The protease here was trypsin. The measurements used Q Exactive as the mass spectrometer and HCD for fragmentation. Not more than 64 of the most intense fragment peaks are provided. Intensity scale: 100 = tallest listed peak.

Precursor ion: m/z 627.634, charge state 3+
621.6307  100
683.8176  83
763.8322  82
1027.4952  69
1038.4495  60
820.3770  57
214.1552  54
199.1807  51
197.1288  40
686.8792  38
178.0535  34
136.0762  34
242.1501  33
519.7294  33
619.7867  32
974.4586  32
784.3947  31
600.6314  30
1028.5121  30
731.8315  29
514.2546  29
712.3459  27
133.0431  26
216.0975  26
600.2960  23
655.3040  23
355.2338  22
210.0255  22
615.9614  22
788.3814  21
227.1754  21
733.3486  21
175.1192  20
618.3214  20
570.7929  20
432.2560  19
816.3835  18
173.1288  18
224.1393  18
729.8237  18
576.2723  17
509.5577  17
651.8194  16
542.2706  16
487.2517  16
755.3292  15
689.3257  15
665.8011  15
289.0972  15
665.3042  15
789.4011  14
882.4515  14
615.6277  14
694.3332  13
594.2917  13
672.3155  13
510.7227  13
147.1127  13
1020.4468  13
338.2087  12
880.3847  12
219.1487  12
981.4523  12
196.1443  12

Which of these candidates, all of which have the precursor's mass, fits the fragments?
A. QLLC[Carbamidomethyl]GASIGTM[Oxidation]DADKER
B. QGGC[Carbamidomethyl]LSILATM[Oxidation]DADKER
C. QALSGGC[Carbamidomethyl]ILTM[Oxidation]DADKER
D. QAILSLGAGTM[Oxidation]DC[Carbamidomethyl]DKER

Candidate A.

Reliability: high
Ions assigned: {"imm. C(cam)": 133.0431, "y1": 175.1192, "internal-LL-CO": 199.1807, "a2": 214.1552, "internal-GAS": 216.0975, "b2-H2O": 224.1393, "internal-LL": 227.1754, "b2": 242.1501, "internal-C[Carbamidomethyl]GA": 289.0972, "b3-NH3": 338.2087, "b3": 355.2338, "y3": 432.2560, "y14³⁺": 509.5577, "y9-H2O²⁺": 510.7227, "y9²⁺": 519.7294, "y10²⁺": 576.2723, "y5": 618.3214, "y11²⁺": 619.7867, "precursor-H2O³⁺": 621.6307, "y13-CH4SO²⁺": 651.8194, "y12²⁺": 655.3040, "y13²⁺": 683.8176, "b7-H2O": 712.3459, "y14-CH4SO²⁺": 731.8315, "y6": 733.3486, "y14²⁺": 763.8322, "y15-CH4SO²⁺": 788.3814, "y7-CH4SO": 816.3835, "y15²⁺": 820.3770, "y7": 880.3847, "b9-H2O": 882.4515, "y9-CH4SO": 974.4586, "y9-H2O": 1020.4468, "y9": 1038.4495}